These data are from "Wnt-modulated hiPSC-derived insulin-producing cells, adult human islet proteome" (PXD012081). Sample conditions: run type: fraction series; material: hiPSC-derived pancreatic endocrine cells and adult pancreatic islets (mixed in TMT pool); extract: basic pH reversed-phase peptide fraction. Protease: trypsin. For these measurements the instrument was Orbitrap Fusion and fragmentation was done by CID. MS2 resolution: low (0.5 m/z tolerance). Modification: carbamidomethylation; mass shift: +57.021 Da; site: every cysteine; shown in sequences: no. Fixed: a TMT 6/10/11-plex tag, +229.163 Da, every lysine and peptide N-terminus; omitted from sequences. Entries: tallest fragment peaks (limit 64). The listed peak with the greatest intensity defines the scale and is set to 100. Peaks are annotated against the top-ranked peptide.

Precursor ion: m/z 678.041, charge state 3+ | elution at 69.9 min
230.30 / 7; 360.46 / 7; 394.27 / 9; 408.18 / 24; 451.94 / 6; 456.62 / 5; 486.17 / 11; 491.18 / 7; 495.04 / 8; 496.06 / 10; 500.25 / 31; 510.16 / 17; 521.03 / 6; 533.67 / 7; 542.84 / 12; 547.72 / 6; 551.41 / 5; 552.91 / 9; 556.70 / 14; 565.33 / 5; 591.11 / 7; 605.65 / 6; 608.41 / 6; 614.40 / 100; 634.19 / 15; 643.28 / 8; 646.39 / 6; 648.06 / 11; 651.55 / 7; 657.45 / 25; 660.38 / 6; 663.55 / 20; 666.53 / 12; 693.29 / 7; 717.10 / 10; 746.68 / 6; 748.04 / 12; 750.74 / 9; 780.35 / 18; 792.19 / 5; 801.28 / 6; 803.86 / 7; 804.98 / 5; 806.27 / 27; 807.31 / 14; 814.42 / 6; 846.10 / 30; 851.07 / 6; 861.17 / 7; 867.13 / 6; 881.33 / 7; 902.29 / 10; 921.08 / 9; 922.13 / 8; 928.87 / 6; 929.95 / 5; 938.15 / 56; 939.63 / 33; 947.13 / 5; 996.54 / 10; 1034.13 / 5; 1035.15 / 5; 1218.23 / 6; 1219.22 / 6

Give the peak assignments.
[(693.29, "y5"), (806.27, "y6 +L"), (814.42, "b3 +IKN"), (408.18, "b3++"), (500.25, "b5++ +PS"), (556.70, "b6++ +I"), (750.74, "b9++ +DLC"), (807.31, "y6 isotope")]

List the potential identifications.
IKNPSIDLCTCPR
Chance of being right: 99%

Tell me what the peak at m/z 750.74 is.
What appears at m/z 750.74 is b9++, namely the first 9 residues (IKNPSIDLC), charge 2+.